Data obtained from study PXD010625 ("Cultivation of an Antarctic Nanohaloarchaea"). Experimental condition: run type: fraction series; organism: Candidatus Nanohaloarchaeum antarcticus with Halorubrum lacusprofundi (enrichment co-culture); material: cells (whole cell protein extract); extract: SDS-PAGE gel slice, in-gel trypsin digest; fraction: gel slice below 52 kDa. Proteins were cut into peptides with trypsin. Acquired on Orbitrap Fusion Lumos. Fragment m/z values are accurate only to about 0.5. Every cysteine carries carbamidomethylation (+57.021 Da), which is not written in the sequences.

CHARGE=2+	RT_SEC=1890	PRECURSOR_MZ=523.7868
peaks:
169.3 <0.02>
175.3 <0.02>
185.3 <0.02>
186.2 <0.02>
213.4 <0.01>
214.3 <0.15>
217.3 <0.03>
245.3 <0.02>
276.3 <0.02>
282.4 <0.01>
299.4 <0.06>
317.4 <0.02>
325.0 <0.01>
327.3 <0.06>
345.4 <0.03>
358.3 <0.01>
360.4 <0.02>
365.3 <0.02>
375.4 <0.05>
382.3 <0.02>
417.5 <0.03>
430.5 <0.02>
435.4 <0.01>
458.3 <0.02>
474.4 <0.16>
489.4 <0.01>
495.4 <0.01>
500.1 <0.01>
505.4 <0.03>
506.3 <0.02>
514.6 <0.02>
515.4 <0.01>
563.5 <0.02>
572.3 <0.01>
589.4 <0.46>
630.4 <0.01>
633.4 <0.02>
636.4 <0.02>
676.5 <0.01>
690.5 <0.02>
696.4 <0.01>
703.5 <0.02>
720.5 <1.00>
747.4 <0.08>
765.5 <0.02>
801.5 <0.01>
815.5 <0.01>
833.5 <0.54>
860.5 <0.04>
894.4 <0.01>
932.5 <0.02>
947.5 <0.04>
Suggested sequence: GGVIMDVVTR (prob. 99%)
Modified residues: none; Molecular formula: C44H79N13O14S; Mass error: +0.0 ppm; Share of listed intensity explained: 76%; Bonds covered: 6 of 9; Residues whose order the peaks leave open: G1-V3, T9-R10
Fragment annotation:
276.3 y2
375.4 y3
474.4 y4
589.4 y5
720.5 y6
833.5 y7
417.5 y7^2
214.3 b3
327.3 b4
299.4 a4